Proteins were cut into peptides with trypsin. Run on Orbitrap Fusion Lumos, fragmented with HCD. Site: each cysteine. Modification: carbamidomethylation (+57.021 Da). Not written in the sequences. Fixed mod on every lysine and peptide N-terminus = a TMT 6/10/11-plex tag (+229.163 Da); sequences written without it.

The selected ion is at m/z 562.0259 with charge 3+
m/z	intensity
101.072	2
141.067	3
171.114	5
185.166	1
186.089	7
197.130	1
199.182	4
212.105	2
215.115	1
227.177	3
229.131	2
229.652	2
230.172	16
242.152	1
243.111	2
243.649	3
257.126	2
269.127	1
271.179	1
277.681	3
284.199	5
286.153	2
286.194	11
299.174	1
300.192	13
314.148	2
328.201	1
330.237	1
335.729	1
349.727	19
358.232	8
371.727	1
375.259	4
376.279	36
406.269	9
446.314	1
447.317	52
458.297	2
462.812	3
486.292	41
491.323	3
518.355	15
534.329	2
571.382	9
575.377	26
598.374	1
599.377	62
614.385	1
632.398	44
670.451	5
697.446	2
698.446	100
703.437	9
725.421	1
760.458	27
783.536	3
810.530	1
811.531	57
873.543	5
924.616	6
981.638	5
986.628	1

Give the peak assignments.
698.446 (b4) | 599.377 (b3) | 811.531 (b5) | 447.317 (y2) | 632.398 (y5) | 486.292 (b2) | 376.279 (y1) | 760.458 (y7) | 575.377 (y4) | 230.172 (whole tag) | 518.355 (y3) | 703.437 (y6) | 571.382 (a3) | 358.232 (b1) | 186.089 (internal-GAG) | 924.616 (b6) | 171.114 (internal-LG) | 873.543 (y8) | 284.199 (internal-ILG) | 981.638 (b7) | 670.451 (a4) | 199.182 (internal-IL-CO) | 783.536 (a5) | 227.177 (internal-IL) | 458.297 (a2) | 243.111 (internal-GAGG) | 101.072 (immonium Q) | 257.126 (internal-AGGA) | 242.152 (internal-QI) | 330.237 (a1) | 986.628 (y9) | 299.174 (internal-LGAG)

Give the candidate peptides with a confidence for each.
QQIVILGAGGAAK
Estimated confidence: confident, 99%

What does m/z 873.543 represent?
At m/z 873.543 the ion is y8, which denotes the last 8 residues (LGAGGAAK), charge 1+.

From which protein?
Shikimate dehydrogenase (NADP(+)) (aroE, B8FQ94), residues 142 to 154.